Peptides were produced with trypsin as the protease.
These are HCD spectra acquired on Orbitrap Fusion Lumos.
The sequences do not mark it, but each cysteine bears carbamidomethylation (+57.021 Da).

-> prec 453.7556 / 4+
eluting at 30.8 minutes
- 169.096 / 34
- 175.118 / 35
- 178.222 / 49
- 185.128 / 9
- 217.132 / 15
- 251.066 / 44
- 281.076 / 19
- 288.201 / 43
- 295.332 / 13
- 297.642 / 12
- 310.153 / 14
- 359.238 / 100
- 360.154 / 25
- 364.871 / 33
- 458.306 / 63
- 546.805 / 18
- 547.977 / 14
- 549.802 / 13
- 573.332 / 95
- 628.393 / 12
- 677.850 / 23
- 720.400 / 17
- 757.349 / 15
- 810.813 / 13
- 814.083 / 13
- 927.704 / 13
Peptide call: PAVKVKENEPFDVALR (90%)
Modifications: none
Precursor mass error: -0.5 ppm
Intensity explained: 66%
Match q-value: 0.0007
Measured neutral mass: 1810.993 Da
Stretches of unproven order: P1-A2, V3-P10
Peak annotations: 175.12 (y1 +R); 288.20 (y2 +L); 359.24 (y3 +A); 458.31 (y4 +V); 573.33 (y5 +D); 720.40 (y6 +F); 169.10 (b2 +PA); 546.81 (b10++); 364.87 (b10+++); 677.85 (b12++ +FD); 185.13 (int. AL); 360.15 (int. PFD)